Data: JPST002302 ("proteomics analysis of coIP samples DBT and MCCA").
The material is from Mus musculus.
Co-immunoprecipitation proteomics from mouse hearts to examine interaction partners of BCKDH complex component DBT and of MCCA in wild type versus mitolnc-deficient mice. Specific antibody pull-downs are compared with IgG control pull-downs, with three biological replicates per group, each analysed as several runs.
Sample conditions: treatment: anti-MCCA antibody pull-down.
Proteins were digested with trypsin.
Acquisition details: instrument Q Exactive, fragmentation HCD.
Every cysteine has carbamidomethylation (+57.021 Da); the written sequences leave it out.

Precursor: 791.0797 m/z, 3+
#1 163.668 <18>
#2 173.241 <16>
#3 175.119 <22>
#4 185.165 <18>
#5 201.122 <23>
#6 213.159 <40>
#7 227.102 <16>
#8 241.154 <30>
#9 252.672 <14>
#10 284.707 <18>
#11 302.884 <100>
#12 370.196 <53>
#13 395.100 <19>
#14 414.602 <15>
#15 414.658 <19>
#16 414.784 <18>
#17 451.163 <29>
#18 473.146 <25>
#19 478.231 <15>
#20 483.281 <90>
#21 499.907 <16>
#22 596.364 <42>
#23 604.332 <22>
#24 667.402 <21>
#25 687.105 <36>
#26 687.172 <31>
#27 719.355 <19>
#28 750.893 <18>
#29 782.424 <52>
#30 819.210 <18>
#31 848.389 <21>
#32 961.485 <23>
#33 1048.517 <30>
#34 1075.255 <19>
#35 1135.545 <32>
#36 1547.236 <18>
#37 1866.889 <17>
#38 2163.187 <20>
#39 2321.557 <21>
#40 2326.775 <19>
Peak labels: 201.122 internal SL; 213.159 a2; 241.154 b2; 370.196 b3; 483.281 b4; 596.364 b5; 604.332 y5; 667.402 b6; 719.355 y6; 782.424 b7; 848.389 y7; 961.485 y8; 1048.517 y9; 1135.545 y10
Matches:
1. (+42.01)-VVELLADIVQNSSLEDSQIEK - fairly confident
Chemical formula: C102H171N25O39 | Mass error: +0.3 ppm | Backbone bonds with an ion: 12 of 20 | Species: Mus musculus | Measured neutral mass: 2370.217 Da | Residues whose order the peaks leave open: V1-V2, I8-N11, S17-K21